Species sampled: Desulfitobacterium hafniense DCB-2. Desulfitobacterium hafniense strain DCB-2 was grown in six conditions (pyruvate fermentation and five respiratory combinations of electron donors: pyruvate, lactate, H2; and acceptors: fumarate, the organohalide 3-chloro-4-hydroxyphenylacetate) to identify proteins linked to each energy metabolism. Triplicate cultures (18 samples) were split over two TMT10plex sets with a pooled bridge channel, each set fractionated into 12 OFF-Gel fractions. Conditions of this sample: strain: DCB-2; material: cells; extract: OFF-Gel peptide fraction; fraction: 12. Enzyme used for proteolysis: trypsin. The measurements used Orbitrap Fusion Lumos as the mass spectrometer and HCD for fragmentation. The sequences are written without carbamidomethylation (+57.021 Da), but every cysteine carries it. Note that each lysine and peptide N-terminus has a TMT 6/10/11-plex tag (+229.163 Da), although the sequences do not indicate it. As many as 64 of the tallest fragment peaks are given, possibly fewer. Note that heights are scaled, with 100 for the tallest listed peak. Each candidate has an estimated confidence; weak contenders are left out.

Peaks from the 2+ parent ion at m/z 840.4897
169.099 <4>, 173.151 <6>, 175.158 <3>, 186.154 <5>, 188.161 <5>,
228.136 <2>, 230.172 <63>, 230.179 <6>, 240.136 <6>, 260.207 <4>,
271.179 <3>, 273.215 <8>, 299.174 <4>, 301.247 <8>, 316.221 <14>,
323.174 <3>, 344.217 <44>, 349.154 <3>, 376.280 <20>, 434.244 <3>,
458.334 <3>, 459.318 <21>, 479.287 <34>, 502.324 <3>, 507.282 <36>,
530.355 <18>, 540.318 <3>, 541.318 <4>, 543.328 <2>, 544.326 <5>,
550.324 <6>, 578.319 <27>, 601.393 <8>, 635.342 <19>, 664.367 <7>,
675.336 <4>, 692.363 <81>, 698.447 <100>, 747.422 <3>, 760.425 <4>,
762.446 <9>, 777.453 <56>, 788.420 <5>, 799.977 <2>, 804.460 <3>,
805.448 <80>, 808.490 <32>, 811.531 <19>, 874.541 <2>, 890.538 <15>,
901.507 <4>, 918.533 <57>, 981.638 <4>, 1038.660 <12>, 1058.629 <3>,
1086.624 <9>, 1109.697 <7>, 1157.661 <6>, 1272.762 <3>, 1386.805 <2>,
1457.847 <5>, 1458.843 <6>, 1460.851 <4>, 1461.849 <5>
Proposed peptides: {"NYAGGIIPAAM(ox)K": 0.99}
Calculated mass: 1678.9482 Da
Error: +9.9 ppm
Share of listed intensity explained: 88%
Bond coverage: 10 of 11
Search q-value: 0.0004
Taxon: Desulfitobacterium hafniense
Observed mass: 1678.965 Da
Residues the ladder does not order: P8-A9
Annotation:
169.099 <4> [internal PA], 173.151 <6> [unknown], 175.158 <3> [unknown], 186.154 <5> [unknown], 188.161 <5> [unknown],
228.136 <2> [internal GGI], 230.172 <63> [intact tag], 230.179 <6> [unknown], 240.136 <6> [internal PAA], 260.207 <4> [unknown],
271.179 <3> [unknown], 273.215 <8> [unknown], 299.174 <4> [internal AGGI], 301.247 <8> [unknown], 316.221 <14> [a1],
323.174 <3> [unknown], 344.217 <44> [b1], 349.154 <3> [internal YAGG], 376.280 <20> [y1], 434.244 <3> [unknown],
458.334 <3> [unknown], 459.318 <21> [y2-CH4SO], 479.287 <34> [a2], 502.324 <3> [unknown], 507.282 <36> [b2],
530.355 <18> [y3-CH4SO], 540.318 <3> [unknown], 541.318 <4> [unknown], 543.328 <2> [unknown], 544.326 <5> [unknown],
550.324 <6> [a3], 578.319 <27> [b3], 601.393 <8> [y4-CH4SO], 635.342 <19> [b4], 664.367 <7> [a5],
675.336 <4> [b5-NH3], 692.363 <81> [b5], 698.447 <100> [y5-CH4SO], 747.422 <3> [unknown], 760.425 <4> [unknown],
762.446 <9> [y5], 777.453 <56> [a6], 788.420 <5> [b6-NH3], 799.977 <2> [unknown], 804.460 <3> [unknown],
805.448 <80> [b6], 808.490 <32> [p-CH4SO++], 811.531 <19> [y6-CH4SO], 874.541 <2> [unknown], 890.538 <15> [a7],
901.507 <4> [b7-NH3], 918.533 <57> [b7], 981.638 <4> [y8-CH4SO], 1038.660 <12> [y9-CH4SO], 1058.629 <3> [a9],
1086.624 <9> [b9], 1109.697 <7> [y10-CH4SO], 1157.661 <6> [b10], 1272.762 <3> [y11-CH4SO], 1386.805 <2> [unknown],
1457.847 <5> [unknown], 1458.843 <6> [unknown], 1460.851 <4> [unknown], 1461.849 <5> [unknown]